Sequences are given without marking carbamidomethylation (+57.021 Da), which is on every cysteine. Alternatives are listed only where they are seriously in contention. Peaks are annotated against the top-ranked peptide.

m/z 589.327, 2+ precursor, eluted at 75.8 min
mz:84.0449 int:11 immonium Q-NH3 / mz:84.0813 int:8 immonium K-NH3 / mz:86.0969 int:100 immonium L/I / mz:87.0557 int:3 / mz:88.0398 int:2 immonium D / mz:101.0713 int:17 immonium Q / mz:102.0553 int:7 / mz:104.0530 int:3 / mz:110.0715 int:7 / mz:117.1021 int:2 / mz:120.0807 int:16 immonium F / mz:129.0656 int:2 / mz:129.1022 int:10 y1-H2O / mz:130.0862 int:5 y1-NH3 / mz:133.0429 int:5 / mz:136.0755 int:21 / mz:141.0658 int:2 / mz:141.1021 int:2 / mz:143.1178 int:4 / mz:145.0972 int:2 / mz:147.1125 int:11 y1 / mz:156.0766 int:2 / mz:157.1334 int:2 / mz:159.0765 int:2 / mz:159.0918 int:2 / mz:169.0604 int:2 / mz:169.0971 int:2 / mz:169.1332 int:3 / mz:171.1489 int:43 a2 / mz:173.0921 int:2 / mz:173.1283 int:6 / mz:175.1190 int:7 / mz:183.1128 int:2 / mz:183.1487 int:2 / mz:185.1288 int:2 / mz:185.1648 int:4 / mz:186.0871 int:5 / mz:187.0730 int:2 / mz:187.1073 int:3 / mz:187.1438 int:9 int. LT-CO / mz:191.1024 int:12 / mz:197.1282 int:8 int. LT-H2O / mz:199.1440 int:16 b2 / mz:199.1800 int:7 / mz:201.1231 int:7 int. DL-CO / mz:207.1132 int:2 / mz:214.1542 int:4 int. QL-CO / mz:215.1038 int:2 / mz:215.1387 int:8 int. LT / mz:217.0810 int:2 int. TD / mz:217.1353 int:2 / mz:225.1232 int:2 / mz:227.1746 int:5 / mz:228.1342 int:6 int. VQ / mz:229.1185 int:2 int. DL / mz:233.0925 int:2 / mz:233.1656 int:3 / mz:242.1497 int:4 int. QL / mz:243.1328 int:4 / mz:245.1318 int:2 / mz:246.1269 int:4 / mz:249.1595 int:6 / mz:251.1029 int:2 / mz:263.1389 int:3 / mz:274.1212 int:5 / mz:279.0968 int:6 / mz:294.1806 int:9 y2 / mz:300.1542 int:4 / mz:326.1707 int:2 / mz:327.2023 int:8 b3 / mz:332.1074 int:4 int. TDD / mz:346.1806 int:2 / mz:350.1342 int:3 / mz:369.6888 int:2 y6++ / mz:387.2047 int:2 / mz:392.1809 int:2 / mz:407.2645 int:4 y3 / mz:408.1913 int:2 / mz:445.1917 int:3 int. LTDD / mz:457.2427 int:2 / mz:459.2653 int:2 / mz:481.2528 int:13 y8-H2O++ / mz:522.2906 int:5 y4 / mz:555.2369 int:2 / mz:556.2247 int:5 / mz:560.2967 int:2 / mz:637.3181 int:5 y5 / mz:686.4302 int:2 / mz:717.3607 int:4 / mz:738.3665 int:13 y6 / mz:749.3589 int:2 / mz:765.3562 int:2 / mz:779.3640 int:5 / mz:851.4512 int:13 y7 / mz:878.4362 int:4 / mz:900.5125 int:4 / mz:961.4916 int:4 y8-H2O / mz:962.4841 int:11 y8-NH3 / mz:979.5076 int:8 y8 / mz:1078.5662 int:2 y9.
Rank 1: VVQLTDDLFK, firm
Modifications: none
Explained intensity: 63%
Backbone bonds with an ion: 9 of 9
Source protein: Flagellar exit site protein (GL50803_008855, A8BCE5)
Location: 414-423
Measured neutral mass: 1176.639 Da
Stretches of unproven order: none

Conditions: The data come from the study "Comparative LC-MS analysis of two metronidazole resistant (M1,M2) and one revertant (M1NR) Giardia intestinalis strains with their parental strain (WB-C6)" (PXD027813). Sample source (organism): Giardia lamblia ATCC 50803. Recorded for this sample: material: trophozoite cells; medium: TYI-S-33; strain: WB-C6; genotype: parental, metronidazole sensitive. The proteins had been digested by trypsin. Instrument: Q Exactive Plus, HCD.